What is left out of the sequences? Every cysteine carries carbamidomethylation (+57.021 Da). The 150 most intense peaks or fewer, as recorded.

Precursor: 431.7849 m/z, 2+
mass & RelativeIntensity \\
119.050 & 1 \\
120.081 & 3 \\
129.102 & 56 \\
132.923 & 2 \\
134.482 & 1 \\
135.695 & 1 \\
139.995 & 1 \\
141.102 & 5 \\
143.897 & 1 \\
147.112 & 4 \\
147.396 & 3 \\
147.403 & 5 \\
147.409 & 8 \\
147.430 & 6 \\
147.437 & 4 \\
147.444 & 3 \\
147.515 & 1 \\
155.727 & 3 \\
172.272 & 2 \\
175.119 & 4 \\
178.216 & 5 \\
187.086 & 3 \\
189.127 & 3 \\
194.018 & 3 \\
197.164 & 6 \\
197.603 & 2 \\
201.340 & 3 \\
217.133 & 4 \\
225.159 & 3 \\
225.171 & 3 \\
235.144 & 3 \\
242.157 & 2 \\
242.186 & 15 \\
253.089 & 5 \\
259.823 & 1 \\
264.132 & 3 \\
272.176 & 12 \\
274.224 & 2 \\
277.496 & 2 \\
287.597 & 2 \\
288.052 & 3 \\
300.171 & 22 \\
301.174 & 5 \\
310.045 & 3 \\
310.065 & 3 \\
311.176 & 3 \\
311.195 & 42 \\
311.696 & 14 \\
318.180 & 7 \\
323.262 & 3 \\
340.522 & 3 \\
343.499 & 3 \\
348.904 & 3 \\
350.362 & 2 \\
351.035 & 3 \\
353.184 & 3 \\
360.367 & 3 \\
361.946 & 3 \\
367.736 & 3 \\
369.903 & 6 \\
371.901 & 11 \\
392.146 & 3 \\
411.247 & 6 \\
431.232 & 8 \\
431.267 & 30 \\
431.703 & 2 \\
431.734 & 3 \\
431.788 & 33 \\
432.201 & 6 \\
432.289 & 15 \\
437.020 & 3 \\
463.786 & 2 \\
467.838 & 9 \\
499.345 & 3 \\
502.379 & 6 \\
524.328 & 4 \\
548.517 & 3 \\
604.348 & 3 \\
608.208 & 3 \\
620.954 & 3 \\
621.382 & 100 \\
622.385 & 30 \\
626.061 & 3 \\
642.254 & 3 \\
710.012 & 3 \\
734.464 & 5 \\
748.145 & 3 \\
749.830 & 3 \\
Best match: KIPIVHR [0.98]
Elemental formula: C40H71N13O8 | Error: +0.5 ppm | Matched intensity: 36% | Backbone bonds with an ion: 5 of 6 | Neutral mass: 861.555 Da | Stretches of unproven order: V5-H6
Matched peaks: 175.119 = y1 | 225.159 = b2-NH3 | 242.186 = b2 | 311.195 = y5++ | 311.696 = y5++ M+1 | 367.736 = y6++ | 411.247 = y3 | 524.328 = y4 | 604.348 = y5-NH3 | 621.382 = y5 | 622.385 = y5 M+1 | 734.464 = y6

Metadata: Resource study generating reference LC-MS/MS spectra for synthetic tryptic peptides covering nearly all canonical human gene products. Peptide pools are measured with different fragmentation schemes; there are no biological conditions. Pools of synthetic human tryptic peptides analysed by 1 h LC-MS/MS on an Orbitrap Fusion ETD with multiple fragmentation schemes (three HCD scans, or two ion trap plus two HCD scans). Sample details: run type: standard. Ion dissociation was performed by HCD. Origin: chemical peptide synthesis.